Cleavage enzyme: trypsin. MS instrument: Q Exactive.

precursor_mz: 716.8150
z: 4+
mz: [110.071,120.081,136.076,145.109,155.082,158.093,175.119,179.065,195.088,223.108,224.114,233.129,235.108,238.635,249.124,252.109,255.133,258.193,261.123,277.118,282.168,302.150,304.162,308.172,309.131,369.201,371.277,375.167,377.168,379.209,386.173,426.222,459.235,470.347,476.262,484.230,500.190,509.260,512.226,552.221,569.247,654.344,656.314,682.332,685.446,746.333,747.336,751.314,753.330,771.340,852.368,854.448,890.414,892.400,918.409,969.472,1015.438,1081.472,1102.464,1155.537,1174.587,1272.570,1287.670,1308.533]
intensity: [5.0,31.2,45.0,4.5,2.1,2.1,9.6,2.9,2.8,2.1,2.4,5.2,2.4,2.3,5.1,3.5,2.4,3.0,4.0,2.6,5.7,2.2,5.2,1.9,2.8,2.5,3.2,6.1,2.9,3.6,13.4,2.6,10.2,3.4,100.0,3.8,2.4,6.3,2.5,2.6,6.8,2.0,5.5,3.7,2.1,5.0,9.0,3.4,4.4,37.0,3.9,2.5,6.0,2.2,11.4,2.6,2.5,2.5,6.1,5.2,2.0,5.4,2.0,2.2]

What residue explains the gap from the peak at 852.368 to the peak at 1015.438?
Here the gap is 163.070, a match for tyrosine (Y) with its residue mass of 163.063.

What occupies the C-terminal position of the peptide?
Arginine, i.e. R.

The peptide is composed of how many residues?
23 residues.

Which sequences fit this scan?
[iTRAQ4plex]-HSGTEDFYPYNHGISYTC[Carbamidomethyl]DPGFR
How sure: 99%

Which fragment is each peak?
| m/z | ion |
|---|---|
| 175.119 | y1 |
| 379.209 | y3 |
| 476.262 | y4 |
| 238.635 | y4 2+ |
| 751.314 | y6 |
| 852.368 | y7 |
| 1015.438 | y8 |
| 1102.464 | y9 |
| 1272.570 | y11 |
| 892.400 | y15 2+ |
| 282.168 | b1 |
| 369.201 | b2 |
| 426.222 | b3 |
| 656.314 | b5 |
| 771.340 | b6 |
| 386.173 | b6 2+ |
| 918.409 | b7 |
| 1081.472 | b8 |
| 158.093 | y1-NH3 |
| 459.235 | y4-NH3 |
| 509.260 | b4-H2O |
| 255.133 | b4-H2O 2+ |
| 753.330 | b6-H2O |
| 377.168 | b6-H2O 2+ |
| 890.414 | a7 |
| 155.082 | int(PG) |
| 195.088 | int(HG) |
| 224.114 | int(NH-CO) |
| 233.129 | int(YP-CO) |
| 252.109 | int(NH) |
| 261.123 | int(YP) |
| 302.150 | int(PGF) |
| 308.172 | int(HGI) |
| 309.131 | int(NHG) |
| 375.167 | int(PYN) |
| 512.226 | int(PYNH) |
| 569.247 | int(PYNHG) |
| 682.332 | int(PYNHGI) |
| 110.071 | Imm-H |
| 120.081 | Imm-F |
| 136.076 | Imm-Y |
| 145.109 | cleaved tag |

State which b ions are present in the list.
b1, b2, b3, b5, b6, b7 and b8.